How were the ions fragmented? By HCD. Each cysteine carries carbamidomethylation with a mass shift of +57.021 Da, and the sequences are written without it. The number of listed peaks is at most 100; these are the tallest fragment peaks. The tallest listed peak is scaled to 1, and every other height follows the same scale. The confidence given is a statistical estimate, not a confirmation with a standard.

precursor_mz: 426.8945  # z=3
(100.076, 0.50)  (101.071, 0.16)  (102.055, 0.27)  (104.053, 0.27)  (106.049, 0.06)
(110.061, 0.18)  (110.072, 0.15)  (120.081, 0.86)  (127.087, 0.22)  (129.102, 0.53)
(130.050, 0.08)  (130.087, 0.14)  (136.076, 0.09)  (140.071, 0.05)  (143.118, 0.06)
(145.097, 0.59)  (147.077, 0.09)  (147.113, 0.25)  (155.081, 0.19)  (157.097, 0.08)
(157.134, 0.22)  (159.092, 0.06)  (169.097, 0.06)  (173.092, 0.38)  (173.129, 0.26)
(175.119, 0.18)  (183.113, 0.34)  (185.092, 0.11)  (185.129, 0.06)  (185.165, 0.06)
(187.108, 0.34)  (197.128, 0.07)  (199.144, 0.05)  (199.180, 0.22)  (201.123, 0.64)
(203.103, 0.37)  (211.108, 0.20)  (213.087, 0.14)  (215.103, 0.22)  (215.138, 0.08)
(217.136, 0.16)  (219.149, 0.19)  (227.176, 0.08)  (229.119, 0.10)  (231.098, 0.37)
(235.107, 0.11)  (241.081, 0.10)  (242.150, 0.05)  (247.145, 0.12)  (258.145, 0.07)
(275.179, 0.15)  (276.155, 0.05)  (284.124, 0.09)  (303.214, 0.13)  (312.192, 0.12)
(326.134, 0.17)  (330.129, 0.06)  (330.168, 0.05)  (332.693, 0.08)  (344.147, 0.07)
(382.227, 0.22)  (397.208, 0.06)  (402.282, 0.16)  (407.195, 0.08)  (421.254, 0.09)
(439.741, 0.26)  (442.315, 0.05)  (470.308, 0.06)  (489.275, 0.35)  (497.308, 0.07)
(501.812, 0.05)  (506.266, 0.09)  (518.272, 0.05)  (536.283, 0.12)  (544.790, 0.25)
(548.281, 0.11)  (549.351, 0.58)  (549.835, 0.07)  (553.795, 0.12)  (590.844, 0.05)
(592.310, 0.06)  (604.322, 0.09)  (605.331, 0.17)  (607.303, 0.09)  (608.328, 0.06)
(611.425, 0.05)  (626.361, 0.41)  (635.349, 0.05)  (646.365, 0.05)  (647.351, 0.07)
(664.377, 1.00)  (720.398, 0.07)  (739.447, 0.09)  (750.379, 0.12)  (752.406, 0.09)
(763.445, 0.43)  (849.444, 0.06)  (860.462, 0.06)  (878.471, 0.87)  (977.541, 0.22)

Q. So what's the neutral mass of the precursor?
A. Neutral mass: 1277.662 Da; formula: (m/z − 1.00728) × 3.

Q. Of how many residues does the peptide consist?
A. It has 11 residues.

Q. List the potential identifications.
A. {"ATEVDVDFVRK": "very strong"}

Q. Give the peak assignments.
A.
- y1, 147.11
- y2, 303.21
- y3, 402.28
- y4, 549.35
- y4 2+, 275.18
- y5, 664.38
- y5 2+, 332.69
- y6, 763.45
- y6 2+, 382.23
- y7, 878.47
- y7 2+, 439.74
- y8, 977.54
- y8 2+, 489.28
- y9 2+, 553.80
- y10 2+, 604.32
- b2, 173.09
- y1-H2O, 129.10
- y1-NH3, 130.09
- y5-H2O, 646.37
- y5-NH3, 647.35
- y7-H2O, 860.46
- y9-H2O 2+, 544.79
- b2-H2O, 155.08
- b3-H2O, 284.12
- a2, 145.10
- int(VD-CO), 187.11
- int(EV-CO), 201.12
- int(TE-CO), 203.10
- int(EV-H2O), 211.11
- int(TE-H2O), 213.09
- int(VD), 215.10
- int(FV-CO), 219.15
- int(EV), 229.12
- int(TE), 231.10
- int(FV), 247.15
- int(EVD-H2O), 326.13
- int(DVD), 330.13
- int(TEV), 330.17
- int(EVD), 344.15
- int(DFVR), 518.27
- Imm-E, 102.06
- Imm-F, 120.08

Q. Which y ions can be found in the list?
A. y1, y2, y3, y4, y5, y6, y7, y8, y9 and y10.

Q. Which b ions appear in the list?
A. b2.

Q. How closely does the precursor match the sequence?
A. The error is +0.1 ppm relative to the theoretical m/z of 426.8945.